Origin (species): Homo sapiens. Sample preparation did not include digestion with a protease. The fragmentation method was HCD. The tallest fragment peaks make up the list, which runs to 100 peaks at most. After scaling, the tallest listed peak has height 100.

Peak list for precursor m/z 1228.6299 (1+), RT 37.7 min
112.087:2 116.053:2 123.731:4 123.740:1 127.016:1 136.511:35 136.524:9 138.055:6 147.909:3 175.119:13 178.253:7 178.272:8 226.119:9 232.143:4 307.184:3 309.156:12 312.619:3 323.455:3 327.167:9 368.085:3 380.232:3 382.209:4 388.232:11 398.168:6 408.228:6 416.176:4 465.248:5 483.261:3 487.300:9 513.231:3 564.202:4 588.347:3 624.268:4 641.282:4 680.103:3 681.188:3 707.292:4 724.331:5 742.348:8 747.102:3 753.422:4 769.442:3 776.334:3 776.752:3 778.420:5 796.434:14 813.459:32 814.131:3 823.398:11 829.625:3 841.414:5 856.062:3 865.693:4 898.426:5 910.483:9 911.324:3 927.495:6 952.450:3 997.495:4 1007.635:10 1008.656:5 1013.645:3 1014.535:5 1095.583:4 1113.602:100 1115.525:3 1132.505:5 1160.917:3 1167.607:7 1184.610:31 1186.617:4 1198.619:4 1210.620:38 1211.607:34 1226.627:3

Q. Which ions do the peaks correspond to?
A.
  175.119 y1+ +R
  232.143 y2+ +G
  388.232 y4+ +GV
  487.300 y5+ +V
  588.347 y6+ +T
  813.459 y8+ +PQ
  927.495 y9+ +N
  1014.535 y10+ +S
  1113.602 y11+ +V
  416.176 b4+
  513.231 b5+ +P
  641.282 b6+ +Q
  742.348 b7+ +T
  841.414 b8+ +V
  898.426 b9+ +G
  997.495 b10+ +V
  796.434 y8-NH3+
  910.483 y9-NH3+
  1095.583 y11-H2O+
  624.268 b6-NH3+
  724.331 b7-H2O+
  823.398 b8-H2O+
  1210.620 p-H2O+
  1211.607 p-NH3+
  226.119 PQ internal
  309.156 PQT-H2O internal
  327.167 PQT internal
  112.087 R-NH3 immonium

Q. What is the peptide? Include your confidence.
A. DVSNPQTVGVGR
How sure: almost certain

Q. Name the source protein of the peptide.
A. Sorting nexin-3 (SNX3, O60493), residues 32 to 43.

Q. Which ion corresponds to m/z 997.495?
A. For m/z 997.495, the assignment is b10+: the first 10 residues (DVSNPQTVGV), charge 1+.